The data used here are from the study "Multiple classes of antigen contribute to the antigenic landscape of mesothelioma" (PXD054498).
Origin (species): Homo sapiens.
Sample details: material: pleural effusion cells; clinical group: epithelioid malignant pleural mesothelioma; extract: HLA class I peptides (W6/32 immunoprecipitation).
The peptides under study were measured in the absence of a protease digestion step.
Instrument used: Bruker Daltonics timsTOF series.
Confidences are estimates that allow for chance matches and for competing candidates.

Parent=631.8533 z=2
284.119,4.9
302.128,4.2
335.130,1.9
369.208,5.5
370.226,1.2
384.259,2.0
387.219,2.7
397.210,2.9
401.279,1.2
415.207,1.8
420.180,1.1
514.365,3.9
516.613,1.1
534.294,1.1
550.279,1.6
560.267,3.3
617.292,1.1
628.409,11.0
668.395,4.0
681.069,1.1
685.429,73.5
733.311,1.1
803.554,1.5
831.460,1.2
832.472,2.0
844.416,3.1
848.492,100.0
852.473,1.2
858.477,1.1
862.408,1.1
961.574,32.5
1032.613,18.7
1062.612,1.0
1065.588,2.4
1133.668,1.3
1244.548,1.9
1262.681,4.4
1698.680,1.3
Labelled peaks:
284.119	b3-H2O
302.128	b3
335.130	YGN internal
384.259	y3-NH3
387.219	a4
397.210	b4-H2O
401.279	y3
415.207	b4
514.365	y4
560.267	b5-H2O
617.292	b6-H2O
628.409	y5
668.395	y6-NH3
685.429	y6
831.460	y7-NH3
844.416	b8-H2O
848.492	y7
862.408	b8
961.574	y8
1032.613	y9
1133.668	y10
Putative peptide: ETALYGNLILR - 99%
Modified residues: none; Chemical formula: C57H95N15O17; Share of listed intensity explained: 90%; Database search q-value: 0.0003; From protein: Fucose mutarotase (FUOM, A2VDF0); Species: Homo sapiens; Observed mass: 1261.692 Da